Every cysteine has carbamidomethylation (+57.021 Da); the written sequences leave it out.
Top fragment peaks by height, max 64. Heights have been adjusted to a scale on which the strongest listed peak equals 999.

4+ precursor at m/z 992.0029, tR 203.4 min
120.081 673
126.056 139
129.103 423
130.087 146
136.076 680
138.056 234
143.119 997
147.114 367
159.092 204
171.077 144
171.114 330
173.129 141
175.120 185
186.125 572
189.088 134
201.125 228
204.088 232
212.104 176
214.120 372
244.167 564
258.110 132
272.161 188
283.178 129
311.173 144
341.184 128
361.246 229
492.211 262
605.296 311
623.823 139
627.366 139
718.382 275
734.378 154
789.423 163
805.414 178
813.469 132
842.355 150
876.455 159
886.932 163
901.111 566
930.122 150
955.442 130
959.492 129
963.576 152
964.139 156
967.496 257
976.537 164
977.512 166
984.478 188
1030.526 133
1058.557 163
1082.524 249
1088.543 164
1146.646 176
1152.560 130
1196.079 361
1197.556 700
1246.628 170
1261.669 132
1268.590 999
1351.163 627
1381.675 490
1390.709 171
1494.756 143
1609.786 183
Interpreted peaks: y_1 +K at 147.114; y_2 +P at 244.167; y_5 +HFV at 627.366; y_7 +SV at 813.469; y_8 +Y at 976.537; y_10 +GL at 1146.646; y_11 +D at 1261.669; y_12 +E at 1390.709; y_18++ at 1030.526; y_20++ +ED at 1152.560; y_21++ +S at 1196.079; y_25++ at 1351.163; y_25+++ at 901.111; y_26+++ +S at 930.122; b_2 +GI at 171.114; b_3 +T at 272.161; b_7 at 734.378; b_8 +A at 805.414; b_9 +A at 876.455; b_10 +T at 977.512; y_1-H2O at 129.103; y_1-NH3 at 130.087; b_4-H2O at 341.184; b_10-H2O at 959.492; b_11-H2O at 1058.557; b_13-H2O at 1246.628; a_2 at 143.119; TS-H2O internal at 171.077; TV-CO internal at 173.129; TS internal at 189.088; TV internal at 201.125; PGG internal at 212.104; GGV internal at 214.120; QE internal at 258.110; PGGV internal at 311.173; imm(F) at 120.081; imm(Y) at 136.076
Best match: GITSFDLAATVTSPGGVSEDAEIQEVEDGLYSVHFVPK [0.99]
Elemental formula: C176H270N42O62; Matched intensity: 58%; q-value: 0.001; Precursor neutral mass: 3963.982 Da; Cleavage: one end was not made by the enzyme; Residues whose order the peaks leave open: G1-I2, S4-L7, V11-T12, P14-V17, E19-D20, A21-V26, G29-L30, S32-V33, H34-V36

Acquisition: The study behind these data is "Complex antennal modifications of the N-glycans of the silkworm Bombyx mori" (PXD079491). Sample from Bombyx mori. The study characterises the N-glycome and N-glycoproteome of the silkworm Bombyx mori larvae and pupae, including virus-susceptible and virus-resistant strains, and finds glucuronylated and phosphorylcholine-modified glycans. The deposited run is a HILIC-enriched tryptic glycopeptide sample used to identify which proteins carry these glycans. Experimental condition: extract: HILIC glycopeptide enrichment, trypsin in-solution digest. Enzymatic digestion was performed using trypsin. The measurements used Q Exactive HF as the mass spectrometer and HCD for fragmentation.